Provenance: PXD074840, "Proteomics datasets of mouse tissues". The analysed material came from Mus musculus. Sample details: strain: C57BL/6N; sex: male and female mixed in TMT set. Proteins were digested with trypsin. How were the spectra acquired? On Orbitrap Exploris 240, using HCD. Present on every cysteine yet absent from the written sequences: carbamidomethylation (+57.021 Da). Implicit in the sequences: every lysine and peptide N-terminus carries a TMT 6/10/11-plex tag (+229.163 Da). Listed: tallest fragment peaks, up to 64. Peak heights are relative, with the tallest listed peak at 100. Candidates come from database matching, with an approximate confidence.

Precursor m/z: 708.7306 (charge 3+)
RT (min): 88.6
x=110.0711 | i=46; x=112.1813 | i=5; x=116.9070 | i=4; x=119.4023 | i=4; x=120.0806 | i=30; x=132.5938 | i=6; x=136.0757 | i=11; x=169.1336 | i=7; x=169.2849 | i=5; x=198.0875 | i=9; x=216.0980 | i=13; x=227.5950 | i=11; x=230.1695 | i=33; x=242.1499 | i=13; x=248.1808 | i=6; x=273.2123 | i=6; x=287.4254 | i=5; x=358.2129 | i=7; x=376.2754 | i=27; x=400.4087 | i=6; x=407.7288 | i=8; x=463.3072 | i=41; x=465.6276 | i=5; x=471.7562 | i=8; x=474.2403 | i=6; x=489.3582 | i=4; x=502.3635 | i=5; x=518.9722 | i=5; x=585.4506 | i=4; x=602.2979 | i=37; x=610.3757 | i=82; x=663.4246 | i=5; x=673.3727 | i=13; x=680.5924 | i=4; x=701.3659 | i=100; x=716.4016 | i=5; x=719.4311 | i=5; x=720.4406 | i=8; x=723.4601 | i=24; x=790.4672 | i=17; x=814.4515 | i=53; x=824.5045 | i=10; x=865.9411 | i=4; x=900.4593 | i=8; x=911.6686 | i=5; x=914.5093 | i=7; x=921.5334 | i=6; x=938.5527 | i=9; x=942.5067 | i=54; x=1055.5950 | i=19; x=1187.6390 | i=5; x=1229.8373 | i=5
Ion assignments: {"y1": 376.2754, "y2": 463.3072, "y3": 610.3757, "y4": 723.4601, "y5": 824.5045, "y6": 938.5527, "b2": 474.2403, "b3": 602.2979, "b4": 701.3659, "b5": 814.4515, "b6": 942.5067, "b7": 1055.5950, "a4": 673.3727, "a6": 914.5093, "NT-H2O internal": 198.0875, "NT internal": 216.0980, "IQ internal": 242.1499, "immonium F": 120.0806, "tag ion": 230.1695}
Candidate: EDQVIQLMNTIFSK - 0.99
Monoisotopic mass: 2123.1702 Da
Mass error: -0.1 ppm
Bond coverage: 12 of 13
Protein's organism: Mus musculus